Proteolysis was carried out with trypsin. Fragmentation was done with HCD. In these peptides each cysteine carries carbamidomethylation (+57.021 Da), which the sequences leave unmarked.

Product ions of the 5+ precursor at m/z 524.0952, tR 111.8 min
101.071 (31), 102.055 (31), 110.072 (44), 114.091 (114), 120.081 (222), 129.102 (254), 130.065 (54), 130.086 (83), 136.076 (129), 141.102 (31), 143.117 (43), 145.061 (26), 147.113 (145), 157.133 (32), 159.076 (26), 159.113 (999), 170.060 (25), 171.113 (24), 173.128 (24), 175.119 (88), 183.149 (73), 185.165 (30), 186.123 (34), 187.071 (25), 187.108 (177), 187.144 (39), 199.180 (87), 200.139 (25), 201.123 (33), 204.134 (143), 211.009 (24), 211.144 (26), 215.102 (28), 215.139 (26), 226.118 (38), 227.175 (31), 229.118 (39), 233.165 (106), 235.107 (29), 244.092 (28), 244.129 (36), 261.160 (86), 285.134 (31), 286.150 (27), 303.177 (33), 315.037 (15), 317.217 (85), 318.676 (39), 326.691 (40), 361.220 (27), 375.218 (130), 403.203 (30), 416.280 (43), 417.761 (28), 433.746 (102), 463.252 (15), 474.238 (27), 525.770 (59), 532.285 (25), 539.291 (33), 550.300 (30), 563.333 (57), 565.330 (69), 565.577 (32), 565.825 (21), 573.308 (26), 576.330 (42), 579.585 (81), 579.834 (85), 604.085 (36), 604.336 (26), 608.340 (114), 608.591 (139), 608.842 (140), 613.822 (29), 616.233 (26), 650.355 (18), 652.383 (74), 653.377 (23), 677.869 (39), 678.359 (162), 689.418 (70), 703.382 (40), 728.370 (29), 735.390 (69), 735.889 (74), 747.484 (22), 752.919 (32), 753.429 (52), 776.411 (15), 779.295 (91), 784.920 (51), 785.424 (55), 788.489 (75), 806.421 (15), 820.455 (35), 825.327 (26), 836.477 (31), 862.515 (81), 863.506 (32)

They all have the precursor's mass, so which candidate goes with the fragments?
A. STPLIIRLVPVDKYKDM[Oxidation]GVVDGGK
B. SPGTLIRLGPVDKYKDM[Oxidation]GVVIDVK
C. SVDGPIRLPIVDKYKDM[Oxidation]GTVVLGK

Answer: C

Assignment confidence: 0.99
Peak annotations: 129.102 y1-18, 130.086 y1-17, 136.076 imm(Y), 147.113 y1, 159.113 y3^2, 186.123 y2-18, 187.108 b2, 204.134 y2, 317.217 y3, 416.280 y4, 532.285 y10^2, 565.330 b11-18^2, 565.825 b11-17^2, 613.822 y11^2, 677.869 y12^2, 703.382 y13-64^2, 735.390 y13^2, 735.889 y13^2 M+1, 752.919 y14-64^2, 753.429 y20^3, 776.411 y14-17^2, 784.920 y14^2, 785.424 y14^2 M+1, 820.455 y8